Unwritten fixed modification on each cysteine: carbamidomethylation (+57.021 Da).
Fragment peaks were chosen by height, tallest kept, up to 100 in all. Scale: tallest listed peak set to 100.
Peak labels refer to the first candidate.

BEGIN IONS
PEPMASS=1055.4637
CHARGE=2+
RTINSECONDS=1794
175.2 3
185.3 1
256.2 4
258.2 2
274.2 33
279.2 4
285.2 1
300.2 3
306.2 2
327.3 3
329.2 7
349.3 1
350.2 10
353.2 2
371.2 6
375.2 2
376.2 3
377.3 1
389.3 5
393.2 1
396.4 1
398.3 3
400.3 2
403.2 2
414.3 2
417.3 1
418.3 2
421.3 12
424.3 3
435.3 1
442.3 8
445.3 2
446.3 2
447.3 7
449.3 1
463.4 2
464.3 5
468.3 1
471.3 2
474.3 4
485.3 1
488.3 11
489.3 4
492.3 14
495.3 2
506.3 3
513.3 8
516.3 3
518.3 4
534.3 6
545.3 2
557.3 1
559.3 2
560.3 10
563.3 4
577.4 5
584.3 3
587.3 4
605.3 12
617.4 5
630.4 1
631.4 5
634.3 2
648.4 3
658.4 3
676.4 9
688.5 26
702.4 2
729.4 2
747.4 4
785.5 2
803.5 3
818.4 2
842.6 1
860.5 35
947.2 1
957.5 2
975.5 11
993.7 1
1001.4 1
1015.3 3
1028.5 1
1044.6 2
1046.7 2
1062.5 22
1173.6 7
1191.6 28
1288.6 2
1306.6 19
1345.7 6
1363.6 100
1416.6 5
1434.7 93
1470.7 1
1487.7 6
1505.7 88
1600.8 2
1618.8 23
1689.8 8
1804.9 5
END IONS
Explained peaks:
  175.2 y1
  274.2 y2
  389.3 y3
  488.3 y4
  617.4 y5
  688.5 y6
  803.5 y7
  860.5 y8
  975.5 y9
  1062.5 y10
  1191.6 y11
  1306.6 y12
  1363.6 y13
  1434.7 y14
  1505.7 y15
  1618.8 y16
  1689.8 y17
  1804.9 y18
  306.2 b3
  421.3 b4
  492.3 b5
  605.3 b6
  676.4 b7
  747.4 b8
  256.2 y2-H2O
  371.2 y3-H2O
  1173.6 y11-H2O
  1288.6 y12-H2O
  1345.7 y13-H2O
  1416.6 y14-H2O
  1487.7 y15-H2O
  403.2 b4-H2O
  474.3 b5-H2O
  587.3 b6-H2O
  658.4 b7-H2O
  729.4 b8-H2O
  464.3 a5
  577.4 a6
  648.4 a7
  489.3 y4 M+1
Candidates, best first:
* AAYDALAAGDESDGDAEVDVR	near certain, 99%
Mods: none
Chemical formula: C86H132N24O38
Precursor mass error: -0.3 ppm
Share of listed intensity explained: 80%
Neutral mass: 2108.913 Da

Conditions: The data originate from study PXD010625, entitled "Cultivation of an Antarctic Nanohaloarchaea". Sample details: run type: fraction series; organism: Candidatus Nanohaloarchaeum antarcticus with Halorubrum lacusprofundi (enrichment co-culture); material: cells (whole cell protein extract); extract: SDS-PAGE gel slice, in-gel trypsin digest; fraction: gel slice 52-95 kDa. Enzyme: trypsin. Acquisition instrument: Orbitrap Fusion Lumos. Fragment m/z values are accurate only to about 0.5.